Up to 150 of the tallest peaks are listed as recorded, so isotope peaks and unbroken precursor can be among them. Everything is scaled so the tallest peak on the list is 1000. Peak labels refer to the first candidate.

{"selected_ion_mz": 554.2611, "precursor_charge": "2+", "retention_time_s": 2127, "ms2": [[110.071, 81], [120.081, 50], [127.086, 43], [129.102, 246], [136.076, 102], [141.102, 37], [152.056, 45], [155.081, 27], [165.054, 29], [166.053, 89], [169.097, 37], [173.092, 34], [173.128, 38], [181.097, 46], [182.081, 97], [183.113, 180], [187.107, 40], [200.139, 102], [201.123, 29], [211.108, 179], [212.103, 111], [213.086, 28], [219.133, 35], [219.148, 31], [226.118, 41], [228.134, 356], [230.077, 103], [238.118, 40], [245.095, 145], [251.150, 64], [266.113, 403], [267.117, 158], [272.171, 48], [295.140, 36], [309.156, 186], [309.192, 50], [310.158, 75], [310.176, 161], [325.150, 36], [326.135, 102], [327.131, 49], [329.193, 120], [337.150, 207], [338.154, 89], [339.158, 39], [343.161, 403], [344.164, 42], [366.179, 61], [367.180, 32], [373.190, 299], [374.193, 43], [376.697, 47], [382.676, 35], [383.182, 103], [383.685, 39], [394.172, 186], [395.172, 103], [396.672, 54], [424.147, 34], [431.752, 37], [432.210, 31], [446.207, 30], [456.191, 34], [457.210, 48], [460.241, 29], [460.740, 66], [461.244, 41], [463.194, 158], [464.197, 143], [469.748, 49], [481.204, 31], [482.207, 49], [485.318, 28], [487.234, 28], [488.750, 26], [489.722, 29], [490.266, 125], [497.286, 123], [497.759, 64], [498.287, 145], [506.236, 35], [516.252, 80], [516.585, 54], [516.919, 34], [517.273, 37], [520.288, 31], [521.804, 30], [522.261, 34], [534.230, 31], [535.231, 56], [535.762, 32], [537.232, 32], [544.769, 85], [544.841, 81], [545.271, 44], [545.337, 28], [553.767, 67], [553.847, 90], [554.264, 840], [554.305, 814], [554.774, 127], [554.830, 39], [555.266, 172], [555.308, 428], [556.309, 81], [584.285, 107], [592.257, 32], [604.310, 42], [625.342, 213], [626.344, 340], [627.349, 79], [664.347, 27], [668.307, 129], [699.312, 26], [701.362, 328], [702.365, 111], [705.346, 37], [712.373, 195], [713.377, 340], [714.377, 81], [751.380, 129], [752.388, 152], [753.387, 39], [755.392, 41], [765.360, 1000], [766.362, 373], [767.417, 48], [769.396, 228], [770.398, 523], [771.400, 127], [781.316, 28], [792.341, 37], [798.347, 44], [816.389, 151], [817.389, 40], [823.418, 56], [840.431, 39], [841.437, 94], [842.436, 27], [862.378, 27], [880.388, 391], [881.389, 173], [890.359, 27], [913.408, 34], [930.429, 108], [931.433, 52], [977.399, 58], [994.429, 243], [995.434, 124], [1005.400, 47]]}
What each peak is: 136.076 Y immonium; 182.081 y1+; 200.139 a2+; 211.108 b2-NH3+; 228.134 b2+; 309.156 internal PNP; 310.158 internal PNP iso1; 310.176 y2+; 325.150 b3-H2O+; 326.135 b3-NH3+; 327.131 internal NDP; 343.161 b3+; 344.164 b3+ iso1; 373.190 internal PM[Oxidation]K; 374.193 internal PM[Oxidation]K iso1; 383.182 y6++; 383.685 y6++ iso1; 456.191 internal PNPM[Oxidation]; 457.210 y3+; 487.234 internal NPM[Oxidation]K; 490.266 y4-CH4SO+; 522.261 p-CH4SO++; 537.232 b5-NH3+; 554.264 p++; 584.285 internal PNPM[Oxidation]K; 604.310 y5-CH4SO+; 668.307 y5+; 701.362 y6-CH4SO+; 702.365 y6-CH4SO+ iso1; 765.360 y6+; 766.362 y6+ iso1; 781.316 b7-NH3+; 798.347 b7+; 816.389 y7-CH4SO+; 817.389 y7-CH4SO+ iso1; 862.378 y7-H2O+; 880.388 y7+; 881.389 y7+ iso1; 930.429 y8-CH4SO+; 931.433 y8-CH4SO+ iso1; 977.399 y8-NH3+; 994.429 y8+; 995.434 y8+ iso1
Proposed peptide: LNDPNPM[Oxidation]KY, 98%
Calculated monoisotopic mass: 1106.5066 Da | Cleavages seen: 7 of 8 | Order not shown by the fragments: N5-P6

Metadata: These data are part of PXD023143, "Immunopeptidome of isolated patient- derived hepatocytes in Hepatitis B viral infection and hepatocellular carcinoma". Sample organism: Homo sapiens. Conditions of this sample: extract: HLA-I bound peptides (immunoprecipitation). No protease was used to prepare these peptides. Fragment spectra were generated by HCD and measured on Orbitrap Fusion Lumos.